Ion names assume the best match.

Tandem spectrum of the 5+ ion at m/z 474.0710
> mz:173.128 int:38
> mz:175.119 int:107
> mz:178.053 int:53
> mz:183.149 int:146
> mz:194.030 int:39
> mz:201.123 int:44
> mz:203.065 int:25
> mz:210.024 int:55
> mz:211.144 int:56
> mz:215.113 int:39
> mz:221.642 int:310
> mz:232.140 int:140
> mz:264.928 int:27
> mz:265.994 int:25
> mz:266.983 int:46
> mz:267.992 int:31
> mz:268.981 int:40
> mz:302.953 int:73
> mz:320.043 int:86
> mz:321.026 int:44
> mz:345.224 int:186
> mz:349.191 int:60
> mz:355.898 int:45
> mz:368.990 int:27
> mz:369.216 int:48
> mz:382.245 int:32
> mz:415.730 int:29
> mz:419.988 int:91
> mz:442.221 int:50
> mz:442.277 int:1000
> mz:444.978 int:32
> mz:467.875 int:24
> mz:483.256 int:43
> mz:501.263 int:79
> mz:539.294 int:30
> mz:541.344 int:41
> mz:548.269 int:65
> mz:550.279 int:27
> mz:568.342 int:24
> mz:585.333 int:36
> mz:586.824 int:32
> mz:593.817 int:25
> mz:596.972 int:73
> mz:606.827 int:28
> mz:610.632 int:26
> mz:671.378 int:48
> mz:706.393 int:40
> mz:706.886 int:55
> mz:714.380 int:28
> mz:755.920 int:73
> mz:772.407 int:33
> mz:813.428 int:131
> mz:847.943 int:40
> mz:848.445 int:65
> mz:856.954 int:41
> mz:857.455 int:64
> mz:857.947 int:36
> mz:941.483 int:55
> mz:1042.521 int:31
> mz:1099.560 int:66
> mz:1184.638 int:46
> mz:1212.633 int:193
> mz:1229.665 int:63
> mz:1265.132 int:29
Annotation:
173.13 → a2
175.12 → y1
183.15 → int PI-CO
201.12 → b2
203.07 → int DS
211.14 → int PI
215.11 → y2-NH3
221.64 → y4++
232.14 → y2
345.22 → y3
442.28 → y4
541.34 → y5
550.28 → b10++
585.33 → b5
606.83 → b11++
706.39 → b13++
755.92 → b14++
813.43 → b7
847.94 → b16-H2O++
848.45 → b16-NH3++
856.95 → b16++
857.46 → b16++ iso1
941.48 → b8
1042.52 → b9
1099.56 → b10
1184.64 → a11
1212.63 → b11
Putative IDs:
  ISVREPMQTGIKAVDSLVPIGR | very high
Modified residues: none; Formula: C103H180N30O31S; Calculated monoisotopic mass: 2365.3152 Da; Matched intensity: 65%; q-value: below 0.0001; Order not shown by the fragments: I1-S2, V3-E5, P6-M7, K12-A13, D15-S16

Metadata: The study's record names Homo sapiens and Mus musculus. Digestion enzyme: trypsin. Spectra were acquired on Q Exactive.